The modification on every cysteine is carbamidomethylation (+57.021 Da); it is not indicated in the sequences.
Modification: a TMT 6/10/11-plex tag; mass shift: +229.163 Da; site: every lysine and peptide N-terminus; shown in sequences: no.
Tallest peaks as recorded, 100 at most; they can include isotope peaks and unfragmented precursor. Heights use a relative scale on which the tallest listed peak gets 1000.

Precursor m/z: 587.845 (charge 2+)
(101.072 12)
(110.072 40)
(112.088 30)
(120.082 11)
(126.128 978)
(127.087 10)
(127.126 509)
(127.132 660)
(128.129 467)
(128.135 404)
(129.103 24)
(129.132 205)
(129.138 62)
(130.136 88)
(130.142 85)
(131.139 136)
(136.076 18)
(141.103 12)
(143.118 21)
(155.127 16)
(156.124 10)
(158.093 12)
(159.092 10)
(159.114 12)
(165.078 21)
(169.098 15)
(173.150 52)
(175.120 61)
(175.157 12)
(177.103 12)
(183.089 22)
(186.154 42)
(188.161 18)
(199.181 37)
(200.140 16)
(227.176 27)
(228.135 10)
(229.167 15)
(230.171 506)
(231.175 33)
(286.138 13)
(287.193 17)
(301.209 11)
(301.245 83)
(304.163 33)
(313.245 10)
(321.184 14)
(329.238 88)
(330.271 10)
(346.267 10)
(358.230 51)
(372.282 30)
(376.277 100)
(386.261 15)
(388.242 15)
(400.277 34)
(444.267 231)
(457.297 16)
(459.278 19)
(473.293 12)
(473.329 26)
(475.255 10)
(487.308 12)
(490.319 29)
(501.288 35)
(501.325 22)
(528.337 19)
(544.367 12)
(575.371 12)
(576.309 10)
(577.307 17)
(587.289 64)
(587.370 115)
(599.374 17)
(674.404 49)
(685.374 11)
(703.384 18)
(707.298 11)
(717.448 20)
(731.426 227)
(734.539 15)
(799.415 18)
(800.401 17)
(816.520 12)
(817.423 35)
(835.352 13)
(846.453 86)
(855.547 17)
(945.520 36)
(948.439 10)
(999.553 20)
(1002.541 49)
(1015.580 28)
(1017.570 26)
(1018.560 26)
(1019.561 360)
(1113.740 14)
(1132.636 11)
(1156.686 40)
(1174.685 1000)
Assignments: 126.128 -> reporter | 127.126 -> reporter | 127.132 -> reporter | 128.129 -> reporter | 128.135 -> reporter | 129.132 -> reporter | 129.138 -> reporter | 130.136 -> reporter | 130.142 -> reporter | 131.139 -> reporter | 230.171 -> tag ion | 231.175 -> tag ion 13C | 301.245 -> a1 | 329.238 -> b1 | 376.277 -> y1 | 444.267 -> b2 | 473.293 -> a3 | 490.319 -> y2 | 501.288 -> b3 | 674.404 -> y4 | 685.374 -> b5 | 731.426 -> y5 | 799.415 -> b6 | 846.453 -> y6 | 1174.685 -> prec
Putative peptide: VDGPSNK, probability 95%
Modified residues: only the fixed ones; Formula: C45[13C]8H89N11[15N]2O16; Monoisotopic mass: 1173.6759 Da; Matched intensity: 75%; Protein: Glyceraldehyde-3-phosphate dehydrogenase (gapA, Q0K700); Species: Cupriavidus necator; Observed mass: 1173.675 Da; Peptide ends: one end was not made by the enzyme; Order not fixed by the main ion series: P4-S5

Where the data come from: The sample was taken from Cupriavidus necator H16. Recorded for this sample: strain: H16; material: cells. Digestion was done with trypsin. Tandem mass spectra were obtained on Q Exactive. Fragment m/z values are singly charged equivalents where a charge could be assigned, and as recorded otherwise.